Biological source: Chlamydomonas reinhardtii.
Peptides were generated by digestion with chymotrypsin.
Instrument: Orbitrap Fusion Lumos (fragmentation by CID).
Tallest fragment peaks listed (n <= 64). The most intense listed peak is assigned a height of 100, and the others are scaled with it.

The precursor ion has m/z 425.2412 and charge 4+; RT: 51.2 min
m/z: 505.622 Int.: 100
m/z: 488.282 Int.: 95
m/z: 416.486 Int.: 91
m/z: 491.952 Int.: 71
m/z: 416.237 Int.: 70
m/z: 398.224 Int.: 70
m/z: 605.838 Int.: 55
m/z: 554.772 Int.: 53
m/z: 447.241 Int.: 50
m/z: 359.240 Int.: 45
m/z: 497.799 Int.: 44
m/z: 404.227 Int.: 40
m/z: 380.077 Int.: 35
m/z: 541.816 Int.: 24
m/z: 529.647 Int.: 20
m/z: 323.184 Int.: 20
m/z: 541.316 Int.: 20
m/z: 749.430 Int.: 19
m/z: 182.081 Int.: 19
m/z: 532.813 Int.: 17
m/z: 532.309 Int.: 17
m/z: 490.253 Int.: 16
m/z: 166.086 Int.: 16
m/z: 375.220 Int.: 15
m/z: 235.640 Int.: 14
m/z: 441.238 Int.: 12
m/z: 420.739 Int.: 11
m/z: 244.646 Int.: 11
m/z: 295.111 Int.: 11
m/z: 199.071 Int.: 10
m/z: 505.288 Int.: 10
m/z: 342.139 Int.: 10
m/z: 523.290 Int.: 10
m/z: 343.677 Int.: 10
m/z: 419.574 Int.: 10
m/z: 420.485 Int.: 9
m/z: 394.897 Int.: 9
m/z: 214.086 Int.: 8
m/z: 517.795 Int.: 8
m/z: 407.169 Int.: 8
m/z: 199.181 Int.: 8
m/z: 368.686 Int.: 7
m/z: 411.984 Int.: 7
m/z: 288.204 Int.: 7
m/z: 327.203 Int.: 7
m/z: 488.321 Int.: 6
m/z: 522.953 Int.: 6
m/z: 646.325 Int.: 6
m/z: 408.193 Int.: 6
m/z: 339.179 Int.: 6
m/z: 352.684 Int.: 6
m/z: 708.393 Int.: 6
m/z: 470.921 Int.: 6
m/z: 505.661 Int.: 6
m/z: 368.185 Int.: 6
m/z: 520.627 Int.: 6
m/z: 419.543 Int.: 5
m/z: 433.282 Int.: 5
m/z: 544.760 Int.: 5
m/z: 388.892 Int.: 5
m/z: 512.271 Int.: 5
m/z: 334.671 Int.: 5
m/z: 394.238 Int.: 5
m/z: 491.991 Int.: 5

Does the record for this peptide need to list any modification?
Nope.

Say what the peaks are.
* 235.640 = y4-H2O++
* 244.646 = y4++
* 288.204 = y2+
* 343.677 = y6-H2O++
* 352.684 = y6++
* 359.240 = y3+
* 404.227 = b11+++
* 408.193 = y7-H2O++
* 420.739 = precursor-H2O++++
* 433.282 = b8++
* 447.241 = b12+++
* 470.921 = b13+++
* 488.282 = y4+
* 497.799 = b9++
* 522.953 = b14+++
* 523.290 = b14+++ isotope
* 532.309 = b10-H2O++
* 532.813 = b10-H2O++ isotope
* 541.316 = b10++
* 541.816 = b10++ isotope
* 605.838 = b11++

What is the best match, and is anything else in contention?
KVKLPADLESEEARL
Posterior probability: 99%
Also possible: -

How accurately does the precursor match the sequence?
Since the calculated m/z is 425.2413, the error works out to -0.2 ppm.

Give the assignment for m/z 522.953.
m/z 522.953, ion b14+++, the first 14 residues (KVKLPADLESEEAR), charge 3+.